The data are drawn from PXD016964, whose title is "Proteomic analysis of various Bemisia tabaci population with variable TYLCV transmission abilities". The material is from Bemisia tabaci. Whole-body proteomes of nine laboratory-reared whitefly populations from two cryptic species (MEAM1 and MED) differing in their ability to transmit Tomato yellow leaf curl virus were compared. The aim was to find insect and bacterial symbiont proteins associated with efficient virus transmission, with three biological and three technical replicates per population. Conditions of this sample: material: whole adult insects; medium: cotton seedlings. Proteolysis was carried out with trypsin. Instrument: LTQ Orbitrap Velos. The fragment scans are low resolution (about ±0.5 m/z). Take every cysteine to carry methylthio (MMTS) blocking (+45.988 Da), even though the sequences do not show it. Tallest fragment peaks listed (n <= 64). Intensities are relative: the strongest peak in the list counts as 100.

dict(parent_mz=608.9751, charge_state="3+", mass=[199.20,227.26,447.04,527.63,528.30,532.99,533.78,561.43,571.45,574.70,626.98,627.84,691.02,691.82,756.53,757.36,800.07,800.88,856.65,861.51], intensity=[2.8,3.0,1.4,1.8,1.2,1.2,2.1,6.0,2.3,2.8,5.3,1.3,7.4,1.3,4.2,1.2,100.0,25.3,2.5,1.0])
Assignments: y10²⁺ (561.43); y11²⁺ (626.98); y12²⁺ (691.02); y13²⁺ (756.53); y14²⁺ (800.07); y14³⁺ (533.78); y15²⁺ (856.65); y15³⁺ (571.45); b2 (227.26); a2 (199.20)
Call: LISMQMGGDLGEVYRR (secure, 99%)
Modifications: none; Chemical formula: C77H129N23O24S2; Calculated monoisotopic mass: 1823.9022 Da; Precursor mass error: +0.7 ppm; Matched intensity: 78%; Cleavages seen: 6 of 15; Observed mass: 1823.903 Da